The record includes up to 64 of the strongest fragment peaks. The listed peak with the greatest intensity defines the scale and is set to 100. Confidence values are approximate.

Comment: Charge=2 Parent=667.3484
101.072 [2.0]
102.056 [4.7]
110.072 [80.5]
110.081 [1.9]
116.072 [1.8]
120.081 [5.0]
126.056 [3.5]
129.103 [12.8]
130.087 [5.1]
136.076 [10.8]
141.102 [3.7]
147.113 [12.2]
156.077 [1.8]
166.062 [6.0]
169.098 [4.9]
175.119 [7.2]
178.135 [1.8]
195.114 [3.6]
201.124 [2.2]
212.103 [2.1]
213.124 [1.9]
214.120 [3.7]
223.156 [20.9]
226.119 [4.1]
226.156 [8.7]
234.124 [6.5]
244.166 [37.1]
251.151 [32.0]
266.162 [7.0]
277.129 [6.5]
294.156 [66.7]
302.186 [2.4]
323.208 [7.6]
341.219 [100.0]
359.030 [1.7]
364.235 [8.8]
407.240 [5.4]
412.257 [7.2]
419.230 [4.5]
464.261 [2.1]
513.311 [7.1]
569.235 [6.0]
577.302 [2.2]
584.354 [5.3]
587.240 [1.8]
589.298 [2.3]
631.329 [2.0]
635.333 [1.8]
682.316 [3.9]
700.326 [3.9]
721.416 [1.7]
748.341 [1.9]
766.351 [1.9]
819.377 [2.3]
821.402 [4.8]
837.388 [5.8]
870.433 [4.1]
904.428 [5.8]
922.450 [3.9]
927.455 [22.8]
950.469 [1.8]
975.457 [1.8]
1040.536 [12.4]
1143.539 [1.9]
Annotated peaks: y1 +K = 147.113 | y2 +P = 244.166 | y3 +P = 341.219 | y4 +A = 412.257 | y5 +T = 513.311 | y10 = 870.433 | y11 +G = 927.455 | y12 +L = 1040.536 | y13²⁺ +H = 589.298 | b2 +(carb)-LH = 294.156 | b3 +L = 407.240 | b4 +G = 464.261 | b7 +GGG = 635.333 | b9 +GE = 821.402 | b10 +T = 922.450 | y1-NH3 = 130.087 | y2-H2O = 226.156 | y3-H2O = 323.208 | b10-H2O = 904.428 | b11-H2O = 975.457 | a1 = 129.103 | a2 = 266.162 | int. AP-CO = 141.102 | int. AP = 169.098 | int. PP = 195.114 | int. HL-CO = 223.156 | int. HL = 251.151 | Imm-E = 102.056 | Imm-H = 110.072
Putative peptide: (carb)-LHLGGGGGETAPPK
Match confidence: 85%
Mods: carbamylation on the N-terminus
Formula: C57H92N18O19
Monoisotopic mass: 1332.6786 Da
Error: +2.7 ppm
Cleavages seen: 10 of 13
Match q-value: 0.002
Neutral mass: 1332.682 Da
Residues whose order the peaks leave open: G8-E9

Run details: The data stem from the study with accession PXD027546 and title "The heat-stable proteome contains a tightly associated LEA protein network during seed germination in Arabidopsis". In terms of species, the sample is from Arabidopsis thaliana. Conditions of this sample: strain: Col-0; genotype: wild type; extract: heat-stable protein fraction. Proteolytic enzyme: trypsin. Spectra were acquired by HCD fragmentation; the instrument was Q Exactive HF.